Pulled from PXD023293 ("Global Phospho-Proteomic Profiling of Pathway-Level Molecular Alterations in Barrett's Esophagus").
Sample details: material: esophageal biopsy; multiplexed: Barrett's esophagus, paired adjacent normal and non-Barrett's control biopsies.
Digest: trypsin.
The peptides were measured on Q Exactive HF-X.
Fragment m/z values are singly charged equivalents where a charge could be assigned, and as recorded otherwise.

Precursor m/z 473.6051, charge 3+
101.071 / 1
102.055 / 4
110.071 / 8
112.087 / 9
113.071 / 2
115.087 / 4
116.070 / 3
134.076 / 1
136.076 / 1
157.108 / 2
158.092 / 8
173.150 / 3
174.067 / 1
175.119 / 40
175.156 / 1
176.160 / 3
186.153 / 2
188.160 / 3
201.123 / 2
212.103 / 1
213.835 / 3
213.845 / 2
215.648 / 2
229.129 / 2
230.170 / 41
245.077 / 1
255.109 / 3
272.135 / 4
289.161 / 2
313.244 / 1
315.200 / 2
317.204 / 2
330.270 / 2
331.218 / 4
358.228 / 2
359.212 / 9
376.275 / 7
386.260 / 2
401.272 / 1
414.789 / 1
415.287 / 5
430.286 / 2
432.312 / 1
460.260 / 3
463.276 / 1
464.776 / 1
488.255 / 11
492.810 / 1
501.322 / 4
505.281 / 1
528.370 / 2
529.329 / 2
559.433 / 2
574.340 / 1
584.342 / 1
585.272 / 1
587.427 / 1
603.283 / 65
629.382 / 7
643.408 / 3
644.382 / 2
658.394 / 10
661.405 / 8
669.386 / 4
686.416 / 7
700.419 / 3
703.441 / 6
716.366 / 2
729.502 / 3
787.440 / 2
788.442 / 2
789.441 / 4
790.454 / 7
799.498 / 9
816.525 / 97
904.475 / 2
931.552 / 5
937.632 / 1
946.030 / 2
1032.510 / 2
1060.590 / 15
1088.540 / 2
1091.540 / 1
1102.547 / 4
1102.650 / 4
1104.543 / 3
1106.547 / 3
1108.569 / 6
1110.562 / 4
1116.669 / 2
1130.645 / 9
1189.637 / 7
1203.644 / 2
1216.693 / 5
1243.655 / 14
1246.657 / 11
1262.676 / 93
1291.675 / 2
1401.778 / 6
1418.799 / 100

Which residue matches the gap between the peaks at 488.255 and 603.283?
A residue mass of 115.027, that of aspartate (D), matches the observed gap of 115.028.

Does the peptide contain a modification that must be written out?
Yes, the peptide is modified: a TMT 6/10/11-plex tag on the N-terminus and a TMT 6/10/11-plex tag on K6.

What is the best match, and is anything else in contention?
[TMT6plex]-EEDIGK[TMT6plex]NR
Reliability: secure, 99%
Also possible: none in contention

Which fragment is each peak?
p: 1418.799
y5: 816.525
b3: 603.283
tag ion: 230.170
y1: 175.119
y7: 1060.590
b2: 488.255
b1: 359.212
y5-NH3: 799.498
immonium R-NH3: 112.087
b6: 1130.645
y1-NH3: 158.092
y4-NH3: 686.416
y4: 703.441
y6: 931.552
y2-NH3: 272.135
a6: 1102.650
a1: 331.218
immonium E: 102.055
a2: 460.260
y2: 289.161
y3-NH3++: 315.200
GK[TMT6plex]N internal: 529.329
IGK[TMT6plex] internal: 528.370
b4: 716.366
y1-H2O: 157.108
b3-H2O: 585.272

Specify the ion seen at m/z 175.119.
The ion observed at m/z 175.119 is y1. It represents the last residue (R), charge 1+.

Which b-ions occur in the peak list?
b1, b2, b3, b4 and b6.